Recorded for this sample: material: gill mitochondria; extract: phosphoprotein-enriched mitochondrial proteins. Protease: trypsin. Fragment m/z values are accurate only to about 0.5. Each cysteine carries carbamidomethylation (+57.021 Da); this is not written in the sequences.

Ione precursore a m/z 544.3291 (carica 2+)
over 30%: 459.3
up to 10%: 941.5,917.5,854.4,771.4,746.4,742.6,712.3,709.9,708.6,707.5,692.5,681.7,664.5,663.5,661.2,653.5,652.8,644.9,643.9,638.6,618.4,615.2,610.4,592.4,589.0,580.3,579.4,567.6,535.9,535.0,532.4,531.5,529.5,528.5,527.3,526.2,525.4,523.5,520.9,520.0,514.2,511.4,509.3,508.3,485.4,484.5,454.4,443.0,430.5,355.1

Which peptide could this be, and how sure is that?
GIPQLAFLTK (high)

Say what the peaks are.
508.3 -> y4, 917.5 -> y8, 459.3 -> y8^2+, 509.3 -> b5, 580.3 -> b6

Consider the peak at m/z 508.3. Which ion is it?
Identity of m/z 508.3: y4 - the last 4 residues (FLTK), charge 1+.

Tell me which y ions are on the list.
y4 and y8.

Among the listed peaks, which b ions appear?
b5 and b6.